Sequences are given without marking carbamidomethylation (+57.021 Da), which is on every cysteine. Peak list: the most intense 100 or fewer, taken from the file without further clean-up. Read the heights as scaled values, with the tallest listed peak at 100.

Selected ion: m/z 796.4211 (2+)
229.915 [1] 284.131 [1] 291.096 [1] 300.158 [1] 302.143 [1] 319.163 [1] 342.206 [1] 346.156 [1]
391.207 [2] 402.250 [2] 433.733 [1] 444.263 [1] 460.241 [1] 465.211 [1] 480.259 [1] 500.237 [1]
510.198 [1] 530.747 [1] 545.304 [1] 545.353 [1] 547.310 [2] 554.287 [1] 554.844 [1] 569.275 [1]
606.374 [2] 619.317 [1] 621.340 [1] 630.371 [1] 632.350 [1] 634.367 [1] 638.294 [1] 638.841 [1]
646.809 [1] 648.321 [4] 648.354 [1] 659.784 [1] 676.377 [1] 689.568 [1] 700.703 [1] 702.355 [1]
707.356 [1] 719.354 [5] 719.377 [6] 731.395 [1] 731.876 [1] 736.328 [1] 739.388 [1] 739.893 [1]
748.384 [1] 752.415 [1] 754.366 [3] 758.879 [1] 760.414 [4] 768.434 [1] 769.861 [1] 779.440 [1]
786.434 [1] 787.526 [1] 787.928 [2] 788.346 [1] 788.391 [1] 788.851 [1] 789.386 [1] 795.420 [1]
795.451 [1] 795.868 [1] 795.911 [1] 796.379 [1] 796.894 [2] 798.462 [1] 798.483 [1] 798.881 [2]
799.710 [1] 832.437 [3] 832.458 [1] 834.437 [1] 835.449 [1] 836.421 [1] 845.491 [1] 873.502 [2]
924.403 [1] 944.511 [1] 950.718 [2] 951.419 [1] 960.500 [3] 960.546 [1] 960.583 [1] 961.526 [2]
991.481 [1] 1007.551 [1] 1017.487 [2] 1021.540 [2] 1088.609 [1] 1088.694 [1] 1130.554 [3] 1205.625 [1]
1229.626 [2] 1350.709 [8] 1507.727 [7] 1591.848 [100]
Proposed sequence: LQFDKQLAMDNIR
Probability: 90%
Could also be: none in contention
Modifications: none
Calculated mass: 1590.8188 Da
Intensity explained: 56%
Cleavages seen: 8 of 12
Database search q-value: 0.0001
Annotation: y3 (402.25); b5 (632.35); y5 (648.32); y6 (719.35); y12++ (739.89); b6 (760.41); y7 (832.44); a7 (845.49); b7 (873.50); b8 (944.51); y8 (960.50); y9 (1088.61); y11 (1350.71); prec (1591.85)

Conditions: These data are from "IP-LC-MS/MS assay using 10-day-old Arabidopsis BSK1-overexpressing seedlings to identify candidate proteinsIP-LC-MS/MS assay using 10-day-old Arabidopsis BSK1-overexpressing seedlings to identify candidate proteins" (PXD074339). Organism: Arabidopsis thaliana. The study seeks proteins that interact with the kinase BSK1 in Arabidopsis. Experimental condition: material: seedlings; time: 10 days; extract: anti-GFP immunoprecipitation. Protease used: trypsin. Setup: timsTOF Pro, CID.